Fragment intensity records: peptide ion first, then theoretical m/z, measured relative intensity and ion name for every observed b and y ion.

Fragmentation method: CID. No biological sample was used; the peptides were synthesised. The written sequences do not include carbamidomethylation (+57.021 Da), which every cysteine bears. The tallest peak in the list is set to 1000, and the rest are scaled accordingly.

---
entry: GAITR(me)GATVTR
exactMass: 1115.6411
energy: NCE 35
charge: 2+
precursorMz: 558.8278
masses: [175.1190, 242.1499, 276.1666, 343.1976, 371.7140, 375.2350, 387.7327, 421.2481, 438.2565, 471.7720, 476.2827, 494.7986, 513.3143, 530.3171, 547.3198, 570.3358, 604.3413, 641.3729, 742.4206, 841.4890, 875.5057, 942.5367]
heights: [200, 80, 70, 150, 20, 50, 30, 20, 50, 50, 100, 50, 180, 220, 130, 20, 1000, 110, 160, 460, 60, 540]
assignment: ["y1", "b3", "y2", "b4", "b8 2+", "y3", "y7 2+", "b9 2+", "y8 2+", "b10 2+", "y4", "y9 2+", "b5", "y10 2+", "y5", "b6", "y6", "b7", "b8", "b9", "y8", "b10"]

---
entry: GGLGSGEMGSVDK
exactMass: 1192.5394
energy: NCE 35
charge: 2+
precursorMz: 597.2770
masses: [228.1343, 262.1397, 285.1557, 361.2082, 372.1878, 383.1760, 411.6867, 429.2092, 448.2402, 455.2028, 483.7135, 505.2617, 540.2555, 558.2518, 568.7662, 636.3021, 689.2923, 746.3138, 765.3447, 822.3662, 833.3458, 909.3982, 932.4142, 966.4197, 1047.4412, 1079.5038]
heights: [120, 160, 100, 110, 170, 20, 100, 30, 180, 30, 70, 530, 910, 110, 90, 430, 170, 100, 240, 870, 60, 630, 180, 1000, 140, 10]
assignment: ["b3", "y2", "b4", "y3", "b5", "y7 2+", "y8 2+", "b6", "y4", "y9 2+", "y10 2+", "y5", "y11 2+", "b7", "y12 2+", "y6", "b8", "b9", "y7", "y8", "b10", "y9", "b11", "y10", "b12", "y11"]

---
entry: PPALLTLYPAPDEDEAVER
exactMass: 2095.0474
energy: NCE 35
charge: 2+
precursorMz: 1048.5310
masses: [379.2340, 474.2671, 492.3181, 593.3657, 603.3097, 706.4498, 718.3366, 847.3792, 869.5131, 962.4061, 966.5659, 1000.0046, 1037.6030, 1059.4589, 1130.4960, 1227.5488, 1249.6827, 1390.6121, 1493.7522, 1503.6962, 1604.7439, 1717.8279]
heights: [60, 30, 110, 50, 80, 110, 30, 100, 260, 10, 20, 20, 40, 80, 60, 1000, 40, 350, 50, 80, 90, 30]
assignment: ["b4", "y4", "b5", "b6", "y5", "b7", "y6", "y7", "b8", "y8", "b9", "y18 2+", "b10", "y9", "y10", "y11", "b12", "y12", "b14", "y13", "y14", "y15"]

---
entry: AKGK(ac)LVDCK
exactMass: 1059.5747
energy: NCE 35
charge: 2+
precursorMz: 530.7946
masses: [200.1394, 270.6788, 307.1435, 422.1704, 427.2664, 495.2761, 521.2388, 540.3504, 634.3229, 639.4188, 754.4457, 804.4284, 861.4499, 914.4764]
heights: [60, 40, 810, 120, 50, 70, 160, 40, 100, 130, 1000, 30, 460, 50]
assignment: ["b2", "b5 2+", "y2", "y3", "b4", "y8 2+", "y4", "b5", "y5", "b6", "b7", "y6", "y7", "b8"]

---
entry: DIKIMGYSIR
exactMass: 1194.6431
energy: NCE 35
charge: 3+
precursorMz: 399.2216
masses: [175.1190, 188.1212, 229.1183, 269.6528, 288.2030, 298.1635, 301.1725, 329.6833, 357.2133, 363.6838, 375.2350, 411.2149, 420.2258, 454.7310, 470.2973, 484.2733, 538.2984, 595.3198, 601.3378, 658.3593, 821.4226]
heights: [20, 30, 120, 90, 60, 40, 40, 30, 20, 50, 280, 30, 10, 40, 60, 1000, 50, 100, 50, 90, 20]
assignment: ["y1", "y3 2+", "b2", "y4 2+", "y2", "y5 2+", "b5 2+", "b6 2+", "b3", "y6 2+", "y3", "b7 2+", "y7 2+", "b8 2+", "b4", "y8 2+", "y4", "y5", "b5", "b6", "b7"]

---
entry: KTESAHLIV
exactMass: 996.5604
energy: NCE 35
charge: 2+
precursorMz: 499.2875
masses: [230.1499, 231.1703, 327.6639, 384.2060, 384.7162, 440.7480, 481.3133, 639.3824, 654.3206, 767.4046, 768.4250, 869.4727, 880.4887]
heights: [196, 78, 59, 235, 78, 1000, 353, 20, 59, 216, 78, 59, 451]
assignment: ["b2", "y2", "b6 2+", "b7 2+", "y7 2+", "b8 2+", "y4", "y6", "b6", "b7", "y7", "y8", "b8"]

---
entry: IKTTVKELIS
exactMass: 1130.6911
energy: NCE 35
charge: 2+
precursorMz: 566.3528
masses: [219.1339, 242.1863, 343.2340, 400.7475, 444.2816, 457.2895, 461.2606, 509.8108, 513.8315, 543.3501, 589.3555, 671.4450, 688.4240, 789.4716, 800.4876, 890.5193, 913.5717, 1026.6558]
heights: [30, 160, 40, 10, 20, 80, 30, 170, 1000, 200, 80, 40, 50, 120, 30, 540, 150, 40]
assignment: ["y2", "b2", "b3", "b7 2+", "b4", "b8 2+", "y4", "y9 2+", "b9 2+", "b5", "y5", "b6", "y6", "y7", "b7", "y8", "b8", "b9"]

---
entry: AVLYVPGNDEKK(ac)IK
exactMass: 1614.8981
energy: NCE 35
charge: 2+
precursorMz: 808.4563
masses: [284.1969, 430.3024, 447.2602, 535.7957, 546.3286, 558.3973, 585.3299, 666.8615, 687.4399, 723.4036, 735.4036, 973.5313, 1070.5841, 1169.6525, 1332.7158, 1469.7998]
heights: [50, 10, 140, 100, 100, 10, 40, 60, 20, 100, 10, 30, 1000, 100, 30, 10]
assignment: ["b3", "y3", "b4", "y9 2+", "b5", "y4", "y10 2+", "y11 2+", "y5", "y12 2+", "b13 2+", "y8", "y9", "y10", "y11", "b13"]

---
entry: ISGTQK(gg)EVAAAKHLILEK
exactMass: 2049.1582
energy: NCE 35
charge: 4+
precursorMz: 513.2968
masses: [201.1234, 341.5501, 365.1981, 376.7369, 389.2395, 398.2519, 429.7194, 440.7844, 476.3029, 479.2536, 487.2511, 502.3235, 521.9788, 547.3400, 550.2908, 554.6493, 564.6649, 585.8093, 592.3440, 596.8743, 598.3475, 615.4076, 617.3547, 635.3582, 646.3654, 649.8568, 661.3956, 718.3862, 729.3890, 752.4665, 782.4645, 846.4938, 858.4316]
heights: [40, 10, 20, 40, 30, 50, 30, 30, 40, 40, 40, 60, 30, 330, 20, 10, 40, 20, 70, 160, 60, 30, 660, 40, 1000, 80, 100, 20, 20, 40, 20, 10, 20]
assignment: ["b2", "y9 3+", "b6 2+", "y6 2+", "y3", "y11 3+", "b7 2+", "y7 2+", "y8 2+", "b8 2+", "b5", "y4", "y13 3+", "y10 2+", "b10 2+", "b15 3+", "y14 3+", "b11 2+", "b16 3+", "y11 2+", "y15 3+", "y5", "y16 3+", "b17 3+", "y17 3+", "b12 2+", "y12 2+", "b13 2+", "b6", "y6", "y13 2+", "y14 2+", "b7"]